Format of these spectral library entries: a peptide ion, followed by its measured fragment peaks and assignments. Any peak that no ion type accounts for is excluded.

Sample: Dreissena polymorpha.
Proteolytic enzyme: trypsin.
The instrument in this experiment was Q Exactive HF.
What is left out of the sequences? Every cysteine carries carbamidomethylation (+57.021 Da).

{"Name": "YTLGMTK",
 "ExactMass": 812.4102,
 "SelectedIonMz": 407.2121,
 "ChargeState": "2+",
 "peaks": [[136.08,999,"Imm-Y"],[86.10,358,"Imm-L/I"],[129.10,240,"y1-H2O"],[248.16,199,"y2"],[237.12,192,"a2"],[147.11,176,"y1"],[84.08,169,"Imm-K-NH3"],[436.22,167,"y4"],[549.31,140,"y5"],[130.09,102,"y1-NH3"],[104.05,93,"Imm-M"],[272.16,88,"internal TLG"],[650.35,79,"y6"],[230.15,66,"y2-H2O"],[247.11,58,"b2-H2O"],[265.12,54,"b2"],[74.06,45,"Imm-T"],[290.12,26,"internal GMT"],[379.20,22,"y3"],[302.15,20,"internal LGM"]]}
Confidence in the match: 99%